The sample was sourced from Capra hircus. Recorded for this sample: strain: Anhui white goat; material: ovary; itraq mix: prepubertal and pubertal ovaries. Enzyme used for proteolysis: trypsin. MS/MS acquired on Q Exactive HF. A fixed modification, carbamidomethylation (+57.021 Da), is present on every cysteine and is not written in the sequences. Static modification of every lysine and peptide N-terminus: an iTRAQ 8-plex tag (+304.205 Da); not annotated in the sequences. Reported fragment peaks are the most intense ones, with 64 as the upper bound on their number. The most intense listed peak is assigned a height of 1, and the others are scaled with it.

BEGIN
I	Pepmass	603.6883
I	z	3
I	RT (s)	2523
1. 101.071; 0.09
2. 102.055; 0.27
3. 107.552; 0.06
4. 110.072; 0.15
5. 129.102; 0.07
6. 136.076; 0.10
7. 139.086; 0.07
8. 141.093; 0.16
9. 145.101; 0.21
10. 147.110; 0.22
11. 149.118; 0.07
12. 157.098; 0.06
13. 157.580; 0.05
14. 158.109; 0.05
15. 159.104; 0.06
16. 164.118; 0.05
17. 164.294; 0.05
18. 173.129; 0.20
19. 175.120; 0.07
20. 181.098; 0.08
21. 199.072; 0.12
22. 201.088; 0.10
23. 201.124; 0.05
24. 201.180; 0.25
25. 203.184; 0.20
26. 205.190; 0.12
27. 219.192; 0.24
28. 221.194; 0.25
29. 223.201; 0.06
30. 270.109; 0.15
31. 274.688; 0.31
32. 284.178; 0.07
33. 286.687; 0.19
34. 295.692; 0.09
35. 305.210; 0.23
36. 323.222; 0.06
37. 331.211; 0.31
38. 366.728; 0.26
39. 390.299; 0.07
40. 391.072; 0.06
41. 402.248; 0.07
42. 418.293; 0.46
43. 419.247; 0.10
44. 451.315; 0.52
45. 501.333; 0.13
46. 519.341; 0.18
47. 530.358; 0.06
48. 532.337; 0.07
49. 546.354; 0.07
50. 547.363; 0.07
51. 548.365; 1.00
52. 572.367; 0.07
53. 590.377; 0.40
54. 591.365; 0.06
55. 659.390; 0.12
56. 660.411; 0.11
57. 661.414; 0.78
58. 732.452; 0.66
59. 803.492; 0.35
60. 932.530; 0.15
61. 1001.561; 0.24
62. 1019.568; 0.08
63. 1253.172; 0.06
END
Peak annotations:
102.055	imm E
173.129	int(SL-CO)
201.124	int(SL)
274.688	y2^2+
305.210	whole tag
390.299	a1
418.293	b1
451.315	y1
501.333	b2-H2O
519.341	b2
530.358	y2-H2O
548.365	y2
572.367	b3-H2O
590.377	b3
661.414	b4
732.452	b5
803.492	b6
932.530	b7
1019.568	b8
Sequences that fit:
1. LTAAAAESLEPK - 99%
Mods: only the fixed ones
Elemental formula: C66[13C]14H137N19[15N]2O25
Calculated monoisotopic mass: 1808.0505 Da
Mass error: -4.1 ppm
Explained intensity: 54%
Bonds covered: 10 of 11
Source protein: Protein phosphatase 1 regulatory inhibitor subunit 2 (PPP1R2, A0A452DU41)
Organism: Capra hircus